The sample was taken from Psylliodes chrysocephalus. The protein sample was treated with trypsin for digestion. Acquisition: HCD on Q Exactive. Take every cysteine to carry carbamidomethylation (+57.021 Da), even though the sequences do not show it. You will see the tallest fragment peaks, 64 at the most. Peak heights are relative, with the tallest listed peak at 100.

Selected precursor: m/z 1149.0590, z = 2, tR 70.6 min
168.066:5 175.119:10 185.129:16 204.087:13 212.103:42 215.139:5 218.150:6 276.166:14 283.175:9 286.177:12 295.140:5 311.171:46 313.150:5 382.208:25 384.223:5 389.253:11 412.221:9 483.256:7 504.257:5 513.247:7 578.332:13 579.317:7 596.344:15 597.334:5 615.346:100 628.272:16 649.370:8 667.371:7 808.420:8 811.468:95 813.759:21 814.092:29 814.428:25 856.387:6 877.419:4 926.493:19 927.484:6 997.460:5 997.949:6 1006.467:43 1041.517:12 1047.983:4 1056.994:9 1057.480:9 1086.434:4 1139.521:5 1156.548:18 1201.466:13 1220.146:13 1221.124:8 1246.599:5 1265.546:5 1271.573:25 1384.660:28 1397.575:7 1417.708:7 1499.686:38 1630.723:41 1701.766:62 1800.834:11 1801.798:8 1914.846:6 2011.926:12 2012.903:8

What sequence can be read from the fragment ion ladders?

The 2+ precursor at m/z 1149.0590 corresponds to a neutral mass of 2296.103 Da.

For the y series, read from the C-terminus and start from water plus a proton (19.018):
y1 175.119: +156.101 = R
y2 276.166: +101.047 = T
y3 389.253: +113.087 = L/I
y5 615.346: +226.093 = a gap that may be E + P (this step gives no order)
y7 811.468: +196.122 = a gap that may be P + V (this step gives no order)
y8 926.493: +115.025 = D
y9 1041.517: +115.024 = D
y10 1156.548: +115.031 = D
y11 1271.573: +115.025 = D
y12 1384.660: +113.087 = L/I
y13 1499.686: +115.026 = D
y14 1630.723: +131.037 = M
y15 1701.766: +71.043 = A
y16 1800.834: +99.068 = V
y18 2011.926: +211.092 = a gap that may be N + P (this step gives no order)
Whole peptide (MH+) minus the last y ion: 285.18 = unidentified residues

Starting from a proton (1.007), the b series reads from the N-terminus:
b2 185.129: +184.122 = a gap that may be A + L/I (this step gives no order)
b3 286.177: +101.048 = T
b 596.344: +310.167 = unidentified residues
b 667.371: +71.027 = A

These steps get as far as {184.122}T{211.092}VAMDLDDDD{196.122}{226.093}LTR, leaving the gaps open. L = Leu or Ile.

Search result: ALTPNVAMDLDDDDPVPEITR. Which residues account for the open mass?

184.122 = AL (calculated 184.121)
211.092 = PN (calculated 211.096)
196.122 = PV (calculated 196.121)
226.093 = PE (calculated 226.095)
Its calculated mass is 2296.089 Da, and the precursor gives 2296.103.

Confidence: fairly high
Fragment assignments:
175.12 y1
185.13 b2
212.10 PN internal
215.14 LT internal
276.17 y2
286.18 b3
295.14 TPN-H2O internal
311.17 PNV internal
313.15 TPN internal
382.21 PNVA internal
389.25 y3
412.22 TPNV internal
513.25 PNVAM internal
578.33 b6-H2O
579.32 b6-NH3
596.34 b6
597.33 y5-H2O
615.35 y5
628.27 PNVAMD internal
649.37 b7-H2O
667.37 b7
811.47 y7
926.49 y8
997.46 y18-H2O++
997.95 y18-NH3++
1006.47 y18++
1041.52 y9
1047.98 y19-H2O++
1056.99 y19++
1139.52 y10-NH3
1156.55 y10
1271.57 y11
1384.66 y12
1499.69 y13
1630.72 y14
1701.77 y15
1800.83 y16
2011.93 y18